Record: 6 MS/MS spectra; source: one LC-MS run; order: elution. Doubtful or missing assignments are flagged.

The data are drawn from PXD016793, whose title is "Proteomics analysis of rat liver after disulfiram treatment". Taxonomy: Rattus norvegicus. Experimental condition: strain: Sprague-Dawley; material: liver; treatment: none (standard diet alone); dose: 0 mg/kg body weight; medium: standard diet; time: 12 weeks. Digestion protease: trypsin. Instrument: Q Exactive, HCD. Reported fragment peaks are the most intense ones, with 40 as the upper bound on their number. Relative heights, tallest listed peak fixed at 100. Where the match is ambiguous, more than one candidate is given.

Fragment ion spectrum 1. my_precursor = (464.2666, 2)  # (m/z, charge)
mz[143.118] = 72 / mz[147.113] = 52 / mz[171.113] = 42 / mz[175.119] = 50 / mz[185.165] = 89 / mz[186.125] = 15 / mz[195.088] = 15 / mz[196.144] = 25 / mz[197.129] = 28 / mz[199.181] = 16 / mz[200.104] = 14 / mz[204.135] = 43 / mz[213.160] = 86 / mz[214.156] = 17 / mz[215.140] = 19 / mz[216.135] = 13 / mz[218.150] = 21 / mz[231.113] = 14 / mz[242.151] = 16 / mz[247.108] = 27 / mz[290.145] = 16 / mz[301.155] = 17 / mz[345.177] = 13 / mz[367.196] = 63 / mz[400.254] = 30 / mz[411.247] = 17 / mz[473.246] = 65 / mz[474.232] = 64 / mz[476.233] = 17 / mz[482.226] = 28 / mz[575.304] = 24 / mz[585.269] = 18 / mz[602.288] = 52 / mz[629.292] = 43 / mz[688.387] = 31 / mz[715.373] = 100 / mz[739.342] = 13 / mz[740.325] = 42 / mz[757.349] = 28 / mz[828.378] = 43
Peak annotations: y6 at 715.373, a2 at 185.165, b2 at 213.160, y4 at 474.232, y5 at 602.288, y1 at 175.119, y2 at 290.145
Sequence: VLIQPSN[+0.9840]R, 95%
PTMs: deamidation on N7
Molecular formula: C40H70N12O13
Organism: Rattus norvegicus

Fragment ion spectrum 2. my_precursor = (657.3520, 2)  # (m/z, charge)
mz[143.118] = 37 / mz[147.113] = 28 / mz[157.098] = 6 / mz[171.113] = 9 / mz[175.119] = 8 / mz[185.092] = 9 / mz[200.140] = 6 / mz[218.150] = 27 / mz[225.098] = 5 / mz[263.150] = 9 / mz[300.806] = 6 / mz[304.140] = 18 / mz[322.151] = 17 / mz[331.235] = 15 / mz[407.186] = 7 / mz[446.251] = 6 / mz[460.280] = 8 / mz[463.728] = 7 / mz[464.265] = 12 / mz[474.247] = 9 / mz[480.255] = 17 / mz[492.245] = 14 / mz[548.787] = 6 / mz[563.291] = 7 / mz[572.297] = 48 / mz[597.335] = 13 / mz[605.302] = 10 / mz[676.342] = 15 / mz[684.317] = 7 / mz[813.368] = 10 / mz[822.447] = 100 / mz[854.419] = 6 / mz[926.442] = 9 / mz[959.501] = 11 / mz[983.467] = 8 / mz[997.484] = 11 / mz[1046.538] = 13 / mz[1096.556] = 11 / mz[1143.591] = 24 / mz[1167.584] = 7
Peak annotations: y7 at 822.447, y10++ at 572.297, a2 at 143.118, y1 at 147.113, y2 at 218.150, y10 at 1143.591, internal PSH-H2O at 304.140, y8++ at 480.255, internal PSH at 322.151, y3 at 331.235, internal PQHELA at 676.342, b9++ at 492.245, y9 at 1046.538, y5 at 597.335, y8 at 959.501, b10 at 1096.556, internal PQHEL at 605.302, b5-H2O at 474.247, b2 at 171.113, internal PS at 185.092, y4 at 460.280, b9 at 983.467, y10-H2O++ at 563.291, b11 at 1167.584, internal PSHPQH at 684.317, y2-H2O at 200.140, b10++ at 548.787, internal PS-CO at 157.098, b8 at 854.419, internal SH at 225.098
Sequence: GLPSHPQHELAK, 99%
PTMs: none
Molecular formula: C58H92N18O17
Organism: Rattus norvegicus

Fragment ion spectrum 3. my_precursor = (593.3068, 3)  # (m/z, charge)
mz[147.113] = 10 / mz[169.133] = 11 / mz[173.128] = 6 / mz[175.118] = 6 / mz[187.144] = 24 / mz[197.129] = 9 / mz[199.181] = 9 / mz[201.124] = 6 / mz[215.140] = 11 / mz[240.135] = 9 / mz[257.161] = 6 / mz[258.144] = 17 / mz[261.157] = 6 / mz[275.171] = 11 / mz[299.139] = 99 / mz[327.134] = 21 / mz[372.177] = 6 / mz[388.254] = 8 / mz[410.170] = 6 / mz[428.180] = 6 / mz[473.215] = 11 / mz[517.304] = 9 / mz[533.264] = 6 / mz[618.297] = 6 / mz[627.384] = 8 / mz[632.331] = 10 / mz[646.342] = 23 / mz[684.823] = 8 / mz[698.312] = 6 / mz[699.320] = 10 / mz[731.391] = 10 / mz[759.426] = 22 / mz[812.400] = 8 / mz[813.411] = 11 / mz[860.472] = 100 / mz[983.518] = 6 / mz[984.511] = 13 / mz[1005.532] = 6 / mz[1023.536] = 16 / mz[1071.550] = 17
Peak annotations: y6 at 632.331, y1 at 147.113, b6 at 731.391, y2 at 261.157, b5 at 618.297, y5 at 533.264
Sequence: FAHYVITSQVVNSANK, 70% or MMEVLRPGNYAQLQK, 5%
More than one peptide fits the precursor and some of the fragments.

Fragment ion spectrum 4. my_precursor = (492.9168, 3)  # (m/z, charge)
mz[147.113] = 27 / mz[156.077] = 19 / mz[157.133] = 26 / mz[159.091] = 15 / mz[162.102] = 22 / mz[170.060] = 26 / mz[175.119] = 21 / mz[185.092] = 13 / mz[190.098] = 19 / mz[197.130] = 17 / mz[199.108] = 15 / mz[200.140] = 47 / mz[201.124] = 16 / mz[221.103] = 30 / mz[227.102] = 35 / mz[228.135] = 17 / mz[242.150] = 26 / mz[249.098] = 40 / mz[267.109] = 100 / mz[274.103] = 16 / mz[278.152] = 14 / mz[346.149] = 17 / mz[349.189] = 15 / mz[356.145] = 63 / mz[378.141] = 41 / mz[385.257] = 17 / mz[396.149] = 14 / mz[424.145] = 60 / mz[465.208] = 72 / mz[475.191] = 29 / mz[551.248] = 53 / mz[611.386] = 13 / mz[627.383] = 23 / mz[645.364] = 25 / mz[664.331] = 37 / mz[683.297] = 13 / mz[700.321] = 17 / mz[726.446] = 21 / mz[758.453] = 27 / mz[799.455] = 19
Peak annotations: y5 at 551.248, y6 at 664.331, y1 at 147.113, b7 at 700.321, y3 at 349.189, y2 at 278.152, b7-NH3 at 683.297
Sequence: GDKDIGNIISDAMK, 90%
PTMs: none
Molecular formula: C61H105N17O23S

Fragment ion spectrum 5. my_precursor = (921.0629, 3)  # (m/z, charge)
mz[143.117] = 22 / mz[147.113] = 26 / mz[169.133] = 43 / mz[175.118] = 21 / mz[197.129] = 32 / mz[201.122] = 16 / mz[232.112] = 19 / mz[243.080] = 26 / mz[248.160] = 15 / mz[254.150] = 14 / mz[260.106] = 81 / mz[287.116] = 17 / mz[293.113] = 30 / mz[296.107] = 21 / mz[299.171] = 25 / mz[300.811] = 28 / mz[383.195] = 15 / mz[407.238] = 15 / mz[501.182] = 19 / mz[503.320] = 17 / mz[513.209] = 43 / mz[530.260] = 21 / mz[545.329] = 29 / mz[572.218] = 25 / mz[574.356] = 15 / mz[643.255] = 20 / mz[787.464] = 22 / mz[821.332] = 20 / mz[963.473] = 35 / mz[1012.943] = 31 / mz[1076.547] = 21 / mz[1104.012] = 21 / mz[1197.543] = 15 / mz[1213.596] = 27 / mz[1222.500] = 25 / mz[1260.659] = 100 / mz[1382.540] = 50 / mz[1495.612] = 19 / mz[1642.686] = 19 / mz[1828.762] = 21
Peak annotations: b2 at 260.106, y10 at 1382.540, y4 at 513.209, y16++ at 1012.943, y9 at 1222.500, y14 at 1828.762, internal PVGEF at 530.260, y6 at 821.332, y12 at 1642.686, a2 at 232.112, y11 at 1495.612, y2 at 287.116, internal PVG at 254.150
Sequence: VC[+57.0215]YEGQPVGEFIC[+57.0215]C[+57.0215]LQNH[+57.0215]PEHM, 40%

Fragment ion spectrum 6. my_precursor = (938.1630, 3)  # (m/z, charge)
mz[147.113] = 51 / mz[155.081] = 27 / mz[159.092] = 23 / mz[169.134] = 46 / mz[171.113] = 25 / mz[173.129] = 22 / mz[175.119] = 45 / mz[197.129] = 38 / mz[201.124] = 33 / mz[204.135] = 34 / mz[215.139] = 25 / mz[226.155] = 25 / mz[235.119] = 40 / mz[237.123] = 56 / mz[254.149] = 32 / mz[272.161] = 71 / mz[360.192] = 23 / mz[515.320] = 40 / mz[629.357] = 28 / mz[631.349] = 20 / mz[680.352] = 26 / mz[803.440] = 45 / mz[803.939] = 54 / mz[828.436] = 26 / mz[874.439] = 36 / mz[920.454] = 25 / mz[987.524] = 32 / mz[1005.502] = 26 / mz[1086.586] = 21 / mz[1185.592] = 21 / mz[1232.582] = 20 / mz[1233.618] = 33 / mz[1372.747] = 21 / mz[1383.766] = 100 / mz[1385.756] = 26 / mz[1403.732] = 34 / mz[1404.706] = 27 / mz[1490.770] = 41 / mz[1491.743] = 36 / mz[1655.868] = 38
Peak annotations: y12 at 1383.766, a2 at 237.123, y1 at 147.113, y15 at 1655.868, y7 at 874.439, y8 at 987.524, internal GPV at 254.149, y15++ at 828.436, y6 at 680.352, internal PVY at 360.192, y9 at 1086.586
Sequence: TYGPVYTLYVGSQPTVVLH[+57.0215]GYEALK, 35%